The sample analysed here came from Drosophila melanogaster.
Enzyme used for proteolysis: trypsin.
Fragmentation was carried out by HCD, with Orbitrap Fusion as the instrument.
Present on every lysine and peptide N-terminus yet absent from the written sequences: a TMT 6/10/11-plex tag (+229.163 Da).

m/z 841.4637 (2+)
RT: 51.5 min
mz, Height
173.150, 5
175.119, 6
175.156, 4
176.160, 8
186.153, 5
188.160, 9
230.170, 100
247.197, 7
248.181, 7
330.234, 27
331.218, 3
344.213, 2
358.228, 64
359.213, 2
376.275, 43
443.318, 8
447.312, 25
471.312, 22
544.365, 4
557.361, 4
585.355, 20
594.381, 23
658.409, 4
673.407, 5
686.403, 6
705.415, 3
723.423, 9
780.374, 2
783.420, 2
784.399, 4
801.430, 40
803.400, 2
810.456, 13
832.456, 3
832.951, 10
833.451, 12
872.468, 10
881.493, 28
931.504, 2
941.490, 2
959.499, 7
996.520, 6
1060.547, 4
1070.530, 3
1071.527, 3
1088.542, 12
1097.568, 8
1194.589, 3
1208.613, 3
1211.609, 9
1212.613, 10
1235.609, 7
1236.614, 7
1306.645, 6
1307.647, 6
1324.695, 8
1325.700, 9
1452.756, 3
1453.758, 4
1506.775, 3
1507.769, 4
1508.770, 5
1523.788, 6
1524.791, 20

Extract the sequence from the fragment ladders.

The precursor appears at m/z 841.4637 with charge 2+; its neutral mass is 1680.913 Da.

y ions in order from the C-terminus, measured from water plus a proton (19.018):
y1 376.275: +357.257 = K(+229.16)
y2 447.312: +71.037 = A
y3 594.381: +147.069 = F
y4 723.423: +129.042 = E
y5 810.456: +87.033 = S
y6 881.493: +71.037 = A
y7 996.520: +115.027 = D
y8 1097.568: +101.048 = T
y9 1211.609: +114.041 = N
y10 1324.695: +113.086 = L/I
From: last y ion; to: whole peptide (MH+); difference: 357.23 = Q with the terminal +229.16

b series, reading in from the N-terminus, initial value a proton (1.007):
b1 358.228: +357.221 = Q with the terminal +229.16
b2 471.312: +113.084 = L/I
b3 585.355: +114.043 = N
b4 686.403: +101.048 = T
b5 801.430: +115.027 = D
b6 872.468: +71.038 = A
b7 959.499: +87.031 = S
b8 1088.542: +129.043 = E
b9 1235.609: +147.067 = F
b10 1306.645: +71.036 = A
MH+ minus water minus the last b ion: 357.26 = K(+229.16)

Answer: the peptide is QLNTDASEFAK, with calculated mass 1680.909 Da. Caveat: nothing in these steps tells L from I.

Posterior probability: 0.99
Fragment assignments:
mz,ion
230.170,tag ion
330.234,a1
358.228,b1
376.275,y1
443.318,a2
447.312,y2
471.312,b2
557.361,a3
585.355,b3
594.381,y3
658.409,a4
686.403,b4
705.415,y4-H2O
723.423,y4
783.420,b5-H2O
784.399,b5-NH3
801.430,b5
810.456,y5
832.456,p-H2O 2+
832.951,p-NH3 2+
833.451,p-NH3 2+ 13C
872.468,b6
881.493,y6
931.504,a7
941.490,b7-H2O
959.499,b7
996.520,y7
1060.547,a8
1070.530,b8-H2O
1071.527,b8-H2O 13C
1088.542,b8
1097.568,y8
1194.589,y9-NH3
1211.609,y9
1212.613,y9 13C
1235.609,b9
1236.614,b9 13C
1306.645,b10
1307.647,b10 13C
1324.695,y10
1325.700,y10 13C